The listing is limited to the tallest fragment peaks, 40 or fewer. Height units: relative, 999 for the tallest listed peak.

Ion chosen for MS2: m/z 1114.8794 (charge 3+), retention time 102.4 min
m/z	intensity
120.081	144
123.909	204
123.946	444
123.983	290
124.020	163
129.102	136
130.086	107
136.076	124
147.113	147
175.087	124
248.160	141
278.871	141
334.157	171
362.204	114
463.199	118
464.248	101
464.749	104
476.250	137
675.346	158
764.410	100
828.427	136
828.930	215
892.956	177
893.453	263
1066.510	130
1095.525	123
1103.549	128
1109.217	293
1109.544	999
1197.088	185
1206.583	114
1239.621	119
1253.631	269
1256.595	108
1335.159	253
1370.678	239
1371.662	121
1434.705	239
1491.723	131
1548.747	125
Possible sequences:
1) [Acetyl]-MNVRRVESISAQLEEASSTGGFLYAQNNTK [0.90]
Calculated monoisotopic mass: 3341.6310 Da; Precursor error: -4.4 ppm; Intensity explained: 46%; Bonds covered: 8 of 29; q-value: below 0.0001; Source protein: Kv channel-interacting protein 4 (Kcnip4, Q6PHZ8); Protein's organism: Mus musculus
Peaks accounted for:
120.081	144	Imm-F
123.909	204	unknown
123.946	444	unknown
123.983	290	unknown
124.020	163	unknown
129.102	136	y1-18
130.086	107	y1-17
136.076	124	Imm-Y
147.113	147	y1
175.087	124	unknown
248.160	141	y2
278.871	141	unknown
334.157	171	unknown
362.204	114	y3
463.199	118	unknown
464.248	101	b7^2
464.749	104	b7^2+i
476.250	137	y4
675.346	158	y6
764.410	100	unknown
828.427	136	b14^2
828.930	215	b14^2+i
892.956	177	b15^2
893.453	263	b15^2+i
1066.510	130	unknown
1095.525	123	unknown
1103.549	128	unknown
1109.217	293	precursor-17^3
1109.544	999	precursor-17^3+i
1197.088	185	unknown
1206.583	114	unknown
1239.621	119	unknown
1253.631	269	unknown
1256.595	108	unknown
1335.159	253	unknown
1370.678	239	unknown
1371.662	121	unknown
1434.705	239	unknown
1491.723	131	unknown
1548.747	125	unknown

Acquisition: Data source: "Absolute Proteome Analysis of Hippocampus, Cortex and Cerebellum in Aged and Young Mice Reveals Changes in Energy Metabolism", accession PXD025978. Taxonomy: Mus musculus. Sample conditions: strain: C57BL/10J; extract: SDS lysate, MED FASP LysC and trypsin digest. Enzymatic digestion was performed using trypsin. The fragmentation method was HCD, and the measurements were made on Q Exactive HF.